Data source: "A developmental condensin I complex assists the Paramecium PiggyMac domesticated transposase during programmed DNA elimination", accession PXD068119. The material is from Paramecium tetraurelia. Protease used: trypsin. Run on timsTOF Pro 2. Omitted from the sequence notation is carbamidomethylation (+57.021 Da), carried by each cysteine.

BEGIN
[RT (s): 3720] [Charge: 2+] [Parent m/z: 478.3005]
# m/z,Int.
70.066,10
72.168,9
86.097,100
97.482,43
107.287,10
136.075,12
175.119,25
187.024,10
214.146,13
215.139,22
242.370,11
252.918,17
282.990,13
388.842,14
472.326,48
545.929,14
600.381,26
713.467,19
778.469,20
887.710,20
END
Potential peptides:
1) ELLQAILR | 98%
Monoisotopic mass: 954.5862 Da
Intensity explained: 53%
Backbone bonds with an ion: 4 of 7
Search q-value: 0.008
Source protein: Uncharacterized protein (GSPATT00039279001, A0D5H9)
Species: Paramecium tetraurelia
Precursor neutral mass: 954.586 Da
Order taken from the database: E1-L2, A5-L7
Ion assignments: 86.097 = imm. L/I, 175.119 = y1, 215.139 = a2, 472.326 = y4, 600.381 = y5, 713.467 = y6